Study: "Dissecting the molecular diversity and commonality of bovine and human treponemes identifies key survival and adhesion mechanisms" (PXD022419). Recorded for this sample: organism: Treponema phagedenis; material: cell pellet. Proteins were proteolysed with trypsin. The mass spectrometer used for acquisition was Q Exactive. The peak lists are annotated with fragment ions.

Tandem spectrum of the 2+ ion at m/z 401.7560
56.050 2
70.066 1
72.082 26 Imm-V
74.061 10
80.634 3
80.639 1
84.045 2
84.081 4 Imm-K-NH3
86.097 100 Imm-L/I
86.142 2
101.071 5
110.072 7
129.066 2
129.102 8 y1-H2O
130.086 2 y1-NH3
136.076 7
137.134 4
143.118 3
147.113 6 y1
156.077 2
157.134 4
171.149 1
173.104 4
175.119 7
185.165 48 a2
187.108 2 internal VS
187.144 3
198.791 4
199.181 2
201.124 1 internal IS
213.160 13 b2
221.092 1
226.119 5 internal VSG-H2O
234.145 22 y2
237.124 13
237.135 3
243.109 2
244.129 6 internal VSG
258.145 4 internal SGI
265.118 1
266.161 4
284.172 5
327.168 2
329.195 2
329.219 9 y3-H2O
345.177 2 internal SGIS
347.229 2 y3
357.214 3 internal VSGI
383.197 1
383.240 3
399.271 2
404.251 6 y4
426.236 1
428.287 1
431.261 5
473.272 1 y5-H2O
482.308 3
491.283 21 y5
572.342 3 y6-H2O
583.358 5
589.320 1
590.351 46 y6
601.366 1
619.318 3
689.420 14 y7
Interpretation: IVVSGISK [0.99]
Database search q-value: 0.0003; Source protein: Large ribosomal subunit protein uL6 (rplF, A0A0B7H039); Position in protein: 131-138; Measured neutral mass: 801.497 Da; Order not shown by the fragments: none